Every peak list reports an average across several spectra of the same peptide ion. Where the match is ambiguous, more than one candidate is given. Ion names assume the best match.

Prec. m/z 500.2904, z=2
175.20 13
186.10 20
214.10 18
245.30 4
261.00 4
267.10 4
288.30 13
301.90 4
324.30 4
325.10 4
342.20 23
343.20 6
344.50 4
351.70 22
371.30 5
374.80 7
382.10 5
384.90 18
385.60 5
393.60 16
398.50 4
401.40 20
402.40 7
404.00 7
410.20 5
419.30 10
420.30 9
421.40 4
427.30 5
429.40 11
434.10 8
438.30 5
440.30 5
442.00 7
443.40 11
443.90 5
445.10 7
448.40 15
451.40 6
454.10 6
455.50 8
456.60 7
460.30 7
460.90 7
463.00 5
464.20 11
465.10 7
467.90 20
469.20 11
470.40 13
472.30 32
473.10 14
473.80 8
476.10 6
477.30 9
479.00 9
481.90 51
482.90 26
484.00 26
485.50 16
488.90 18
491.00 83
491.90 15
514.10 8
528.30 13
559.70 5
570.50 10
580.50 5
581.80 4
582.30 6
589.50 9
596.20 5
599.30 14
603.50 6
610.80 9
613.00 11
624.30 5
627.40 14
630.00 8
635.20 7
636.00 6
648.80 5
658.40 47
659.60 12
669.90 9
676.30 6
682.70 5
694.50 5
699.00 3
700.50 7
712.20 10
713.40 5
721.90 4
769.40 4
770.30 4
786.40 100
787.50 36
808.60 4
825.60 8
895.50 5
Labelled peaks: 175.20: y1, 288.30: y2, 401.40: y3, 472.30: y4, 658.40: y5, 786.40: y6, 443.40: y7++, 214.10: b2, 342.20: b3, 528.30: b4, 599.30: b5, 825.60: b7, 769.40: y6-NH3, 325.10: b3-NH3, 582.30: b5-NH3, 186.10: a2, 491.00: precursor-H2O++, 402.40: y3 isotope, 473.10: y4 isotope, 659.60: y5 isotope, 787.50: y6 isotope
Top hit: NVQWALLR (99%)
PTMs: none
Calculated monoisotopic mass: 998.5661 Da
Intensity explained: 42%
Protein's organism: Schizosaccharomyces pombe
Order not fixed by the main ion series: none

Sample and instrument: The origin of the sample is Schizosaccharomyces pombe. Acquired with CID fragmentation. Low-resolution MS/MS; allow 0.5 m/z on fragment masses.